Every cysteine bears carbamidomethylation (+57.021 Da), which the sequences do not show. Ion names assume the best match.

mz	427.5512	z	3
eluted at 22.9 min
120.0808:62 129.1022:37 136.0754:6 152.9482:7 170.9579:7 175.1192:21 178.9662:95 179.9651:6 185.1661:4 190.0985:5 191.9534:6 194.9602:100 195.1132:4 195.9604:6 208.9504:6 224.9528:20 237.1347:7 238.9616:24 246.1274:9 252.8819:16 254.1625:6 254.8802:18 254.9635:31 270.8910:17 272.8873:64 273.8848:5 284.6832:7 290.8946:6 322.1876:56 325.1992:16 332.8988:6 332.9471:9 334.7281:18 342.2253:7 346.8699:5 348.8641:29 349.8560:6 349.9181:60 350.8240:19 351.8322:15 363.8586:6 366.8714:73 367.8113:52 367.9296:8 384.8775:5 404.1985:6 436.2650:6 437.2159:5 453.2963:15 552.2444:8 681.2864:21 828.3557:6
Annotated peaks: imm F at 120.0808, y2 at 322.1876, y1 at 175.1192, y5 at 681.2864, b3 at 325.1992, b4 at 453.2963, y4 at 552.2444, b2-NH3 at 237.1347, b2 at 254.1625, b4-NH3 at 436.2650, y6 at 828.3557, y3 at 437.2159
Putative peptide: RPAKFEDDFR [99%]
Modified residues: none
Elemental formula: C57H85N17O17
Matched intensity: 22%
Cleavages seen: 8 of 9
Observed mass: 1279.632 Da

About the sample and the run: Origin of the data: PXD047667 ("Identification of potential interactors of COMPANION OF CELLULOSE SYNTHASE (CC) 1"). The sample analysed here came from Arabidopsis thaliana. The sample: material: seedlings; time: 10 days growth; medium: liquid half-strength Murashige and Skoog with 1% sucrose; extract: microsomal fraction, anti-GFP immunoprecipitation. The protein sample was treated with trypsin for digestion. Recorded with HCD fragmentation (instrument: Q Exactive HF).